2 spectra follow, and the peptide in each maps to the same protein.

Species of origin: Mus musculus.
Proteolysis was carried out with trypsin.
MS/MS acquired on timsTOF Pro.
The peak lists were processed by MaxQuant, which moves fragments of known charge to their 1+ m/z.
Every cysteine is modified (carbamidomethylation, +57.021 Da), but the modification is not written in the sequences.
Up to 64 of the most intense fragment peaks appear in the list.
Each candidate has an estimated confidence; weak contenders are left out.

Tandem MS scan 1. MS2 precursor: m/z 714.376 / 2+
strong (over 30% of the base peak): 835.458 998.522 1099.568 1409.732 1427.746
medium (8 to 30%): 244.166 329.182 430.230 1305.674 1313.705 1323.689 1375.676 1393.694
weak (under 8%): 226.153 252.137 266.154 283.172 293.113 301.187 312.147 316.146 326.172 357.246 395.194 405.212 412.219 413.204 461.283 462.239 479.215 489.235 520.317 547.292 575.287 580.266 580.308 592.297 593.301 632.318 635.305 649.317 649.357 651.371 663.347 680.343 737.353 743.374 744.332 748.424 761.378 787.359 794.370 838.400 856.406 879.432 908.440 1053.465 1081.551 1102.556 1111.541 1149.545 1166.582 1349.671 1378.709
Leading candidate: NK(hib)TYSVEYLPK
Conf.: 90%
Alternatives: none close
Fragment ions: y2 at 244.166, int. EY at 293.113, a2 at 301.187, b2 at 329.182, y3 at 357.246, b3-H2O at 412.219, b3-NH3 at 413.204, b3 at 430.230, int. YSVE at 479.215, y4 at 520.317, b4-H2O at 575.287, b4 at 593.301, y5 at 649.357, y6 at 748.424, b6-H2O at 761.378, y7 at 835.458, b7 at 908.440, y8 at 998.522, y9-H2O at 1081.551, y9 at 1099.568, b9-H2O at 1166.582, y10 at 1313.705, p at 1427.746

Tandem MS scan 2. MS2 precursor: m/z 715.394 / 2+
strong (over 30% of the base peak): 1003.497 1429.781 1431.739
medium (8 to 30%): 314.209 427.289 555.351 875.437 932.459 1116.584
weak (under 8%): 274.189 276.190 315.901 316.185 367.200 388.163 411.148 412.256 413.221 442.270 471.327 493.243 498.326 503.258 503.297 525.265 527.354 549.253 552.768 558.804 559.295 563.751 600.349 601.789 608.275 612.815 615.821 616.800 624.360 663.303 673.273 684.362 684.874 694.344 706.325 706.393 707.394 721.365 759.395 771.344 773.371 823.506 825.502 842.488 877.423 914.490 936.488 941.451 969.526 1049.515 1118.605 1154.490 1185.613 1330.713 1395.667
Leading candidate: VK(hib)IAGPGLSSCVR
Conf.: 90%
Alternatives: none close
Fragment ions: y2 at 274.189, b2 at 314.209, b3 at 427.289, y10-H2O(2+) at 493.243, b4 at 498.326, a5 at 527.354, b5 at 555.351, y11(2+) at 558.804, y5 at 608.275, p-H2O(2+) at 706.393, y6 at 721.365, y8 at 875.437, y9 at 932.459, y10 at 1003.497, y11 at 1116.584, y12 at 1330.713, p at 1429.781

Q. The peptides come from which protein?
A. Filamin-B (Flnb, Q80X90).